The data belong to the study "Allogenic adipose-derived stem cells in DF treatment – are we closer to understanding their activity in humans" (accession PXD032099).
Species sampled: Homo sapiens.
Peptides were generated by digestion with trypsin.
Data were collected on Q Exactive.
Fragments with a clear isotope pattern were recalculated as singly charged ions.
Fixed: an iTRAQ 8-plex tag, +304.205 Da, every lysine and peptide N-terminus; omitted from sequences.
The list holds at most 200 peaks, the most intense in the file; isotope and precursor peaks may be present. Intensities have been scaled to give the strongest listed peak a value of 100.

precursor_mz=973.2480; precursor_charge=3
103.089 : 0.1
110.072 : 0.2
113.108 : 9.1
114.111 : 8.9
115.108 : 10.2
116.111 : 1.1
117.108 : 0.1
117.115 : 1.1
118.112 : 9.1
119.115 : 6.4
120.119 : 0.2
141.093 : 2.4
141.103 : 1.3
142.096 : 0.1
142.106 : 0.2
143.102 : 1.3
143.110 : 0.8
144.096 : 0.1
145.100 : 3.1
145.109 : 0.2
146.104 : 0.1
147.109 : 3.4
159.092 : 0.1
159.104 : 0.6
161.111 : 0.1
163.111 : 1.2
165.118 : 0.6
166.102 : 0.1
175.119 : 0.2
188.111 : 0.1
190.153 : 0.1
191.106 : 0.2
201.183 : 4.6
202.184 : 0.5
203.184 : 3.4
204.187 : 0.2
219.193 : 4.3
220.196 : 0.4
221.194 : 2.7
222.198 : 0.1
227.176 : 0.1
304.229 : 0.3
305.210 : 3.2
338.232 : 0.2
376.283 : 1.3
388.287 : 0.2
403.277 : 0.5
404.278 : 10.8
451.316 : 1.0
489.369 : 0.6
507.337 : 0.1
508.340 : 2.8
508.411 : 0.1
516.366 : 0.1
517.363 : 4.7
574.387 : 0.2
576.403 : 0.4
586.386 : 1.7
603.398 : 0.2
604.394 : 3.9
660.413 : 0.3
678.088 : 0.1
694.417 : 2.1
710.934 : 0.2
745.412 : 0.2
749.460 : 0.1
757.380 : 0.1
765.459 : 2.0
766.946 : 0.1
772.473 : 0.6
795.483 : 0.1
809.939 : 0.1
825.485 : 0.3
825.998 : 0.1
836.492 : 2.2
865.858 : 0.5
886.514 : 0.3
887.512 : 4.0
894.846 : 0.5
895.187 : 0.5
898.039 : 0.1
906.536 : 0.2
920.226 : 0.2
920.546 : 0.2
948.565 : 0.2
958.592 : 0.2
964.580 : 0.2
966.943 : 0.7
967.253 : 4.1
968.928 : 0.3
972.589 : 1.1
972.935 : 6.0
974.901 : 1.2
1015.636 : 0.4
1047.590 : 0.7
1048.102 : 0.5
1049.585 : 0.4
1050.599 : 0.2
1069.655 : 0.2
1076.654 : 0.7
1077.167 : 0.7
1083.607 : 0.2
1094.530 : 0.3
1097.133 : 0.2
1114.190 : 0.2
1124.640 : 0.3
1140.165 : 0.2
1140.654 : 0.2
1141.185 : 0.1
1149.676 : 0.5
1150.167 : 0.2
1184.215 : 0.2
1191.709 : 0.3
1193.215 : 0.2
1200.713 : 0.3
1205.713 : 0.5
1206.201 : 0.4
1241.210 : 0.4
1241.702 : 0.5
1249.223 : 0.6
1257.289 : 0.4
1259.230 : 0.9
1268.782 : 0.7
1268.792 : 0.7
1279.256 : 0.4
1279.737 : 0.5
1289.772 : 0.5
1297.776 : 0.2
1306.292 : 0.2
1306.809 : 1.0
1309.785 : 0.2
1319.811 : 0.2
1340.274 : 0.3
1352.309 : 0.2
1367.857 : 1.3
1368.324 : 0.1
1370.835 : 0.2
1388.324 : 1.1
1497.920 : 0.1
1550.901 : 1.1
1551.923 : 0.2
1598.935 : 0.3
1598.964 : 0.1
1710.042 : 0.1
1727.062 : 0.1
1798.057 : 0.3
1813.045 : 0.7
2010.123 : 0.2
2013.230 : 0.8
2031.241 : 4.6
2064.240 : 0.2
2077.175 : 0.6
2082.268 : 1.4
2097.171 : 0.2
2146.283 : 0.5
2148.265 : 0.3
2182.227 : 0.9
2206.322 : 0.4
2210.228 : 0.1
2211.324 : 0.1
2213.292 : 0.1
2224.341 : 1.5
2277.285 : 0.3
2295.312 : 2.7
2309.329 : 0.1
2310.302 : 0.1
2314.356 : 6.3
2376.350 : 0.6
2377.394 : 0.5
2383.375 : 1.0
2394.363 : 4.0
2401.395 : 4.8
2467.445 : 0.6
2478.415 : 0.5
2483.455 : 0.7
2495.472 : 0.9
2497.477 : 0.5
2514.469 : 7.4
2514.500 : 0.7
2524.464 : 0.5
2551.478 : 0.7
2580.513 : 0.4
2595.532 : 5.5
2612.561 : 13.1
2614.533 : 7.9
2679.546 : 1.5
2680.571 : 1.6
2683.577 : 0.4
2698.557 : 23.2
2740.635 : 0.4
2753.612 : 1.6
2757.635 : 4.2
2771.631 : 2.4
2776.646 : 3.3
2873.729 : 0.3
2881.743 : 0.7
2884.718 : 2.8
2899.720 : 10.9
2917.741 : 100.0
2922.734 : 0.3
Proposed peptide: no confident match
Neutral mass: 2916.722 Da